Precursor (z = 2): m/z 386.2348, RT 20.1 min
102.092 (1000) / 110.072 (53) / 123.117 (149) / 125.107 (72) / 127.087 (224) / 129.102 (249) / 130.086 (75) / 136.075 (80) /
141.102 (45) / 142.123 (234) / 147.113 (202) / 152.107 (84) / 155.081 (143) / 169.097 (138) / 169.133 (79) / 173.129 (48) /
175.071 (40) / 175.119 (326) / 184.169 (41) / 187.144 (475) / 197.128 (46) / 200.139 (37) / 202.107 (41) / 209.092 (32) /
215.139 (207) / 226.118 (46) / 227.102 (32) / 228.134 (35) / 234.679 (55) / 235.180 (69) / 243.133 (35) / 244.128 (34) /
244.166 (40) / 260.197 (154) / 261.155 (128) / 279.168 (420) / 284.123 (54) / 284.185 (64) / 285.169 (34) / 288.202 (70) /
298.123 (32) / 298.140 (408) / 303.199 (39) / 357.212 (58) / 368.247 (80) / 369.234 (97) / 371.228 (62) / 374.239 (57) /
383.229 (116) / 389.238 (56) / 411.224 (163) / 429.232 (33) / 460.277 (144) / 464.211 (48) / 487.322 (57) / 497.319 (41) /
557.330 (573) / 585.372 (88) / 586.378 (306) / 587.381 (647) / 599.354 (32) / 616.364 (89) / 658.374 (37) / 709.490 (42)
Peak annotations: 147.113 y1 | 260.197 y2 | 389.238 y3 | 460.277 y4 | 557.330 y5 | 279.168 y5²⁺ | 658.374 y6 | 215.139 b2 | 383.229 b4 | 129.102 y1-H2O | 130.086 y1-NH3 | 371.228 y3-H2O | 197.128 b2-H2O | 187.144 a2 | 298.140 int PAE | 411.224 int PAEI
Ranking:
#1 LTPAEIK [99%]
Modifications: none; Monoisotopic mass: 770.4538 Da; Precursor mass error: +1.6 ppm; Matched intensity: 39%; Bonds covered: 6 of 6; Taxon: Mycobacterium tuberculosis; Precursor neutral mass: 770.455 Da; Order not shown by the fragments: none

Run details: The study covers Homo sapiens and Mycobacterium tuberculosis H37Rv. Enzyme: trypsin. Run on Q Exactive HF-X.